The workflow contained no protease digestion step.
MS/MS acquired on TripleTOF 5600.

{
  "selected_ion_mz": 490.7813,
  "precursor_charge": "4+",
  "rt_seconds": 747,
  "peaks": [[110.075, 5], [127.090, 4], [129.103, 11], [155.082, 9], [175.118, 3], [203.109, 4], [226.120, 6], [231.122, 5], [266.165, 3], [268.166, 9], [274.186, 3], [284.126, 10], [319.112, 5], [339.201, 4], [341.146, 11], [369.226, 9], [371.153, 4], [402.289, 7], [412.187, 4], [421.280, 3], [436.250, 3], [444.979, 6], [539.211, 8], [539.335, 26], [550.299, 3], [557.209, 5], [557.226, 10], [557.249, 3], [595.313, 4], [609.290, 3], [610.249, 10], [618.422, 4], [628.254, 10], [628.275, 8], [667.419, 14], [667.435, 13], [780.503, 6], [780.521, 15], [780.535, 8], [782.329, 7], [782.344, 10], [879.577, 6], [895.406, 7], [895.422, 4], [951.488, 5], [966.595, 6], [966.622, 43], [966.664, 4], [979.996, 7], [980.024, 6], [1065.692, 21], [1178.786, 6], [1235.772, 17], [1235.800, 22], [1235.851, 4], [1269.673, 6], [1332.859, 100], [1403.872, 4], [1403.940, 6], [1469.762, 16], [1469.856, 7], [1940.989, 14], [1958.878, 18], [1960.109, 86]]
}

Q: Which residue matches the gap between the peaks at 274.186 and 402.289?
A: gap=128.103; residue=lysine (K); residue mass=128.095

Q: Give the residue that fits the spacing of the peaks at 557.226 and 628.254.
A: That is a gap of 71.028, so it matches alanine (A) (residue mass 71.037).

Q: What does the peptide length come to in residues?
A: 19 amino acid residues.

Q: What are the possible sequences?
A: GPADSEAPGLVSVIKHKVR
Certainty: secure, 98%

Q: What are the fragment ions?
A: 175.12 [y1], 274.19 [y2], 402.29 [y3], 539.34 [y4], 667.44 [y5], 780.52 [y6], 879.58 [y7], 966.62 [y8], 1065.69 [y9], 1178.79 [y10], 1235.80 [y11], 1332.86 [y12], 1403.87 [y13], 155.08 [b2], 226.12 [b3], 341.15 [b4], 557.23 [b6], 628.25 [b7], 782.33 [b9], 895.42 [b10], 539.21 [b6-H2O], 610.25 [b7-H2O], 1960.11 [prec], 268.17 [internal PGL], 284.13 [internal PAD], 339.20 [internal APGL]

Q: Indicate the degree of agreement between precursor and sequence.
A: The deviation from the calculated m/z of 490.7798 is +3.0 ppm.